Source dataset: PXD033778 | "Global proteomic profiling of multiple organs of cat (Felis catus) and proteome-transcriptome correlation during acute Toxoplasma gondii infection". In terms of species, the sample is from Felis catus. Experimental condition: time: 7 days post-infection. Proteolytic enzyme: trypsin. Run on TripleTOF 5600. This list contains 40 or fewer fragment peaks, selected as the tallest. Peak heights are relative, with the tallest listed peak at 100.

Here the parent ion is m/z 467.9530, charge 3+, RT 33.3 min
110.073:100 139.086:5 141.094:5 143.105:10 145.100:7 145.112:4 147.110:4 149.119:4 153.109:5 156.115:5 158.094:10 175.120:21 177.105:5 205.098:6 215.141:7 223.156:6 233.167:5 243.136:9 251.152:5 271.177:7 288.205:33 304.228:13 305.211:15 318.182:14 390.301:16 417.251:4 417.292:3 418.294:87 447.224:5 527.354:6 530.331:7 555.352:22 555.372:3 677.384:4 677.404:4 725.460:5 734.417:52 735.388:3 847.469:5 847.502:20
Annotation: 175.120 y1 +R, 288.205 y2 +I, 417.251 y3 +E, 530.331 y4 +I, 677.404 y5 +F, 734.417 y6 +G, 847.502 y7 +L, 418.294 b1 +(itraq8)-L, 555.352 b2 +H, 725.460 b4 +LG, 158.094 y1-NH3, 271.177 y2-NH3, 390.301 a1, 527.354 a2, 205.098 int GF, 215.141 int IE-CO, 223.156 int HL-CO, 243.136 int IE, 251.152 int HL, 318.182 int LGF, 447.224 int GFIE, 110.073 H immonium, 305.211 whole tag
Match: (itraq8)-LHLGFIEIR
Match confidence: near certain, 99%
Modifications: an iTRAQ 8-plex tag on the N-terminus; Chemical formula: C59[13C]7H108N17[15N]O15; Calculated monoisotopic mass: 1400.8447 Da; Precursor error: -5.3 ppm; Intensity explained: 83%; Cleavages seen: 8 of 8; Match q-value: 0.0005; Protein match: Luc7-like protein (FMC1-LUC7L2, A0ABI7ZF91); Residues: 282-290; Residues whose order the peaks leave open: none